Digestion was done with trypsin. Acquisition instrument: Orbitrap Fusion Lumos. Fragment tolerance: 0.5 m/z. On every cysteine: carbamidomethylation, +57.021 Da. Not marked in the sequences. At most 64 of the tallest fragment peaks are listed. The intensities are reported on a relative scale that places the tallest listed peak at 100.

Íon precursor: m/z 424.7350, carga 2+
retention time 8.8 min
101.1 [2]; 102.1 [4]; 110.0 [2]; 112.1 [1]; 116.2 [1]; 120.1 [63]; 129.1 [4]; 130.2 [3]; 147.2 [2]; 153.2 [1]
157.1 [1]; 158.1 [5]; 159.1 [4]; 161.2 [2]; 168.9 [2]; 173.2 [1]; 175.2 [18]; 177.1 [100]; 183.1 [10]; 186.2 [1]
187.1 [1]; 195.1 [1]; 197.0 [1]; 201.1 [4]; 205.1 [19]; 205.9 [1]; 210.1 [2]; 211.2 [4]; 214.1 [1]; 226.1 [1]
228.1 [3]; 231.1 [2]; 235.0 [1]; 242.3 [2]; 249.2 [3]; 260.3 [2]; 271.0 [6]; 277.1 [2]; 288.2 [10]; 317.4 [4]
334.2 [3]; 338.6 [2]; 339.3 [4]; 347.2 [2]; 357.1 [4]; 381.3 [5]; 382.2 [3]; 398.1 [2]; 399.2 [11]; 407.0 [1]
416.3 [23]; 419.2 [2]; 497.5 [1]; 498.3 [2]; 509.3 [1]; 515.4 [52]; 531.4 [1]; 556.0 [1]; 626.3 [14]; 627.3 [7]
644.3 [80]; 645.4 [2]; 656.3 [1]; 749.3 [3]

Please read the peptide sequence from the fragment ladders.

The precursor at m/z 424.7350 with charge 2+ has a neutral mass of 847.455 Da.

y series, read from the C-terminus, beginning at water plus a proton (19.018):
y1 175.2: +156.2 = R
y2 288.2: +113.0 = L/I
y3 416.3: +128.1 = K/Q
y4 515.4: +99.1 = V
y5 644.3: +128.9 = E
Step from the final y ion to the whole peptide (MH+): 204.2 = a gap that fits F + G, or G + M(+15.99) (order open)

b ladder as read from the N-terminus, with a proton (1.007) as the base:
b2 205.1: +204.1 = a gap that fits F + G, or G + M(+15.99) (order open)
b3 334.2: +129.1 = E

So far the sequence reads {204.1}EV(K/Q)LR, with masses in place of the unread parts. Mass does not tell L from I, so L stands for either.

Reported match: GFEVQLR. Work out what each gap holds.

204.1: GF, 204.090 by calculation
The peptide's calculated mass is 847.455 Da.

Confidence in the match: confident
Fragment assignments: imm F = 120.1 | y1-NH3 = 158.1 | y1 = 175.2 | a2 = 177.1 | b2 = 205.1 | y2 = 288.2 | b3 = 334.2 | y3-NH3 = 399.2 | y3 = 416.3 | y4 = 515.4 | y5-H2O = 626.3 | y5 = 644.3 | y5 iso1 = 645.4